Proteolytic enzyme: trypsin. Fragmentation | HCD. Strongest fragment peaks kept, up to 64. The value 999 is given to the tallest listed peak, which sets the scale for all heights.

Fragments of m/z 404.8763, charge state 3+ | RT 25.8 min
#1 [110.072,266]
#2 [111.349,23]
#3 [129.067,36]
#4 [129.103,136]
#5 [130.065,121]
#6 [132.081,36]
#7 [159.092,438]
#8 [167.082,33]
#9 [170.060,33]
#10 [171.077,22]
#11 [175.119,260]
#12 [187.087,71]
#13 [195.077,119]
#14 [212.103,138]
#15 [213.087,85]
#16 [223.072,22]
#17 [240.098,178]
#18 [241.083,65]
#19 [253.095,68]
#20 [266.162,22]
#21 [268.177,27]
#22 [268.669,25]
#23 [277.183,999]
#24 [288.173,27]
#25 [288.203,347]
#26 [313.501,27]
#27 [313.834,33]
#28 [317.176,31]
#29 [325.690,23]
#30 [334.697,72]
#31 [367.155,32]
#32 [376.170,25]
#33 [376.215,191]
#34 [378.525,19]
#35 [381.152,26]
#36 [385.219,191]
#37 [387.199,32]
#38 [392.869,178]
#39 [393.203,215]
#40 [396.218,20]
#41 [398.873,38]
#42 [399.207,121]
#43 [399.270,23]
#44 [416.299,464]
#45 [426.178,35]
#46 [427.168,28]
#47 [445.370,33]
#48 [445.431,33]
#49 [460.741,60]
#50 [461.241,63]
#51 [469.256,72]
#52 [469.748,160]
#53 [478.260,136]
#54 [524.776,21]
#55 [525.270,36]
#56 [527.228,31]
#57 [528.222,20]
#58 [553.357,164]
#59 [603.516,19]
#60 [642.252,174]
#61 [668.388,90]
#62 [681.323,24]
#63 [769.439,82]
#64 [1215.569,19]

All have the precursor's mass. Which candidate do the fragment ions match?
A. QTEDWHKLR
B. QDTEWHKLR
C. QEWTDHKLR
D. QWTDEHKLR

C, peptide QEWTDHKLR.

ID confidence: 99%
Explained peaks:
mz,ion
175.119,y1 +R
288.203,y2 +L
416.299,y3 +K
553.357,y4 +H
277.183,y4 2+
668.388,y5 +D
334.697,y5 2+
769.439,y6 +T
385.219,y6 2+
478.260,y7 2+ +W
399.270,y3-NH3
268.669,y4-NH3 2+
325.690,y5-H2O 2+
376.215,y6-H2O 2+
469.256,y7-H2O 2+
469.748,y7-NH3 2+
240.098,b2-H2O
241.083,b2-NH3
426.178,b3-H2O
527.228,b4-H2O
642.252,b5-H2O
398.873,precursor-H2O 3+
253.095,DH internal
266.162,HK internal
110.072,immonium H
159.092,immonium W